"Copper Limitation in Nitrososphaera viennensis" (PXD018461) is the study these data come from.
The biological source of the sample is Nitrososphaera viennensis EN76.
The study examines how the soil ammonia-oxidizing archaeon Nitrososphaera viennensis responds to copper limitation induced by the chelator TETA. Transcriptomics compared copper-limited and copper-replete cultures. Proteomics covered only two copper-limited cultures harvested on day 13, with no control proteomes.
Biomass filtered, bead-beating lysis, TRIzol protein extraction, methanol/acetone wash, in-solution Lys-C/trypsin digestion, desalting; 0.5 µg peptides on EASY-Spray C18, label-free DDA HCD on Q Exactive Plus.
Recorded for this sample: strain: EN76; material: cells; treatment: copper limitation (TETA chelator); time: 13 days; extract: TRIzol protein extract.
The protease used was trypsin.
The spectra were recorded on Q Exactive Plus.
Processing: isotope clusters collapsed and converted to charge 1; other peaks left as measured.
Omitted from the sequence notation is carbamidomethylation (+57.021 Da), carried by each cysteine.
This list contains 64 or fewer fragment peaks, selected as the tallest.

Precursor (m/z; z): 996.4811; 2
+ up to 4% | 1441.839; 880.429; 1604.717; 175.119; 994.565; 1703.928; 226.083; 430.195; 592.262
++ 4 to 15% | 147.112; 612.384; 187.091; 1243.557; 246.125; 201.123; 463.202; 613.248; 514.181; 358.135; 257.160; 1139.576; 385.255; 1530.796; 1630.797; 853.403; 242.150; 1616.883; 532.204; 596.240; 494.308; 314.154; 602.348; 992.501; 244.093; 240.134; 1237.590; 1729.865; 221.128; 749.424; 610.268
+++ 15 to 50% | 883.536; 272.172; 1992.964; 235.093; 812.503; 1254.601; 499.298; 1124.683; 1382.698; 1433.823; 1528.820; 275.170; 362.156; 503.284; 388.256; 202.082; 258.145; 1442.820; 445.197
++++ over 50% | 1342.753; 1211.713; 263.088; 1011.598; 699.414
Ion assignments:
147.112 → y(1) +K
275.170 → y(2) +Q
388.256 → y(3) +L
503.284 → y(4) +D
602.348 → y(5) +V
749.424 → y(6) +F
992.501 → y(8) +NE
1139.576 → y(9) +F
1254.601 → y(10) +D
1382.698 → y(11) +K
1630.797 → y(13) +TF
1729.865 → y(14) +V
263.088 → b(2) +MM
362.156 → b(3) +V
463.202 → b(4) +T
610.268 → b(5) +F
853.403 → b(7) +KD
1243.557 → b(10) +FNE
1604.717 → b(13) +FVD
257.160 → y(2)-H2O
258.145 → y(2)-NH3
1237.590 → y(10)-NH3
445.197 → b(4)-H2O
592.262 → b(5)-H2O
235.093 → a(2)
Call: MMVTFKDFNEFVDLQK
Chance of being right: 0.99
PTMs: none
Molecular formula: C91H138N20O26S2
Calculated mass: 1990.9533 Da
Protein: Putative isocitrate lyase /carboxyphosphonoenolpyruvate phosphonomutase (NVIE_004460, A0A060HM36)
Species: Nitrososphaera viennensis